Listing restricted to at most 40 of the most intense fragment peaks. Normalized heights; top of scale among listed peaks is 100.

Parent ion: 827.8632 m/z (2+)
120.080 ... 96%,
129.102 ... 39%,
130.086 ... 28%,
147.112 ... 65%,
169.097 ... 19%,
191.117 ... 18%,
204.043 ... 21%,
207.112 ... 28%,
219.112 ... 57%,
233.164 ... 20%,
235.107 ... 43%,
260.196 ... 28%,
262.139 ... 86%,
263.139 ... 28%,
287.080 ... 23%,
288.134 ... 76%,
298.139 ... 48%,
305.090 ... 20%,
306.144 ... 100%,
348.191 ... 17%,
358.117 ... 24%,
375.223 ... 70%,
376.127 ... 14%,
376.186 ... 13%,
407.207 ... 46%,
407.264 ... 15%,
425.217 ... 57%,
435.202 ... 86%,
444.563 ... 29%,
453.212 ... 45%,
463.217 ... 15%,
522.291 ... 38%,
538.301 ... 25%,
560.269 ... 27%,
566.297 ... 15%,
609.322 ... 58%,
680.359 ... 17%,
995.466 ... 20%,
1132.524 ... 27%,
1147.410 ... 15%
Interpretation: (carb)-C(cam)TAFHDNEETFLK - near certain, 99%
Modifications: carbamylation on the N-terminus and carbamidomethylation on C1 | Chemical formula: C71H103N19O25S | Intensity explained: 29% | Organism: Homo sapiens | Residues the ladder does not order: D6-E9
Explained peaks: y1+ = 147.112, y2+ = 260.196, y3+ = 407.264, y8+ = 995.466, y9+ = 1132.524, b1+ = 204.043, b2+ = 305.090, b3+ = 376.127, b9+ = 1147.410, y1-H2O+ = 129.102, y1-NH3+ = 130.086, b2-H2O+ = 287.080, b3-H2O+ = 358.117, Imm-F = 120.080

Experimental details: The sample was prepared from Homo sapiens. Experimental condition: clinical group: histologically normal; time: adult; material: esophagus; extract: basic reversed-phase peptide fractionation; method: basic reversed-phase fractionation, LTQ Orbitrap Elite; fraction: 18. Note that fragmentation was by HCD.